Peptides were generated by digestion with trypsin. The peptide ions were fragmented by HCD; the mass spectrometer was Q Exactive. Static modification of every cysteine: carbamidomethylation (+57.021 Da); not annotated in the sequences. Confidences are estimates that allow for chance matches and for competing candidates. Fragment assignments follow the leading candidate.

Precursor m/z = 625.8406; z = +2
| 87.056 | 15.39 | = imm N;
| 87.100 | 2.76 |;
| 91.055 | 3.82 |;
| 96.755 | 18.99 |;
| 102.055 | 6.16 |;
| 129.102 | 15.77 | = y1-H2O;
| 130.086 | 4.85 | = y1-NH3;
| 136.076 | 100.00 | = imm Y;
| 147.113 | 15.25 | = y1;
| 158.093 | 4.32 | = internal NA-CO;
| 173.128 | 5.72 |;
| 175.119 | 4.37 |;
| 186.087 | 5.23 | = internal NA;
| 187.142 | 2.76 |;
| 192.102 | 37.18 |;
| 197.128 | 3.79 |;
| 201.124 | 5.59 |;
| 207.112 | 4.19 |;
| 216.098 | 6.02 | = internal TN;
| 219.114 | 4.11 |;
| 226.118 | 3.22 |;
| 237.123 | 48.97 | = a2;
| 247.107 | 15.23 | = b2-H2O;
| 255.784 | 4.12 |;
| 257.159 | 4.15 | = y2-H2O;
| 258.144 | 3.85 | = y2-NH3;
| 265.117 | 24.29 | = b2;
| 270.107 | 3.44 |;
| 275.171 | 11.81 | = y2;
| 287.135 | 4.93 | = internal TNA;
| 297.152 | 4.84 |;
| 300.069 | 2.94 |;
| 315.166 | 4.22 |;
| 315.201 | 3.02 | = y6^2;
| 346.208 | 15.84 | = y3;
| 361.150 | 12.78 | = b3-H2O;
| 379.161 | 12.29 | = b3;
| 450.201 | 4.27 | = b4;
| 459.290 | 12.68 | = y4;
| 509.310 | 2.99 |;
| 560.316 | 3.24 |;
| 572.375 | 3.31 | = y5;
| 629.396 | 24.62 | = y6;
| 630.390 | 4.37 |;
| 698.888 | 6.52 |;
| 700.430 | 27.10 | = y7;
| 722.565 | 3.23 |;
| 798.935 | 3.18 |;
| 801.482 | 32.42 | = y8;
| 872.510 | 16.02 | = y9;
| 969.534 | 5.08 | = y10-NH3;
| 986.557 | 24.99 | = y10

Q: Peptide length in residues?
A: Peptide length = 12 residues.

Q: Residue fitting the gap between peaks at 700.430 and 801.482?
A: Delta = 101.052; match: threonine (T) (residue mass 101.048).

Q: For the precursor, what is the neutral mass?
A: 1249.667 Da; that is (m/z − 1.00728) times 2.

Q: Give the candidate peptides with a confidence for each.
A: YTNATAGILAQK (confidence 99%)

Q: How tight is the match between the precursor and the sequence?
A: The calculated value is m/z 625.8406, and the resulting error is 0.0 ppm.

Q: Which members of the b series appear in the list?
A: b2, b3 and b4.

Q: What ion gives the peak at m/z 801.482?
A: At m/z 801.482: y8, corresponding to the last 8 residues (TAGILAQK), charge 1+.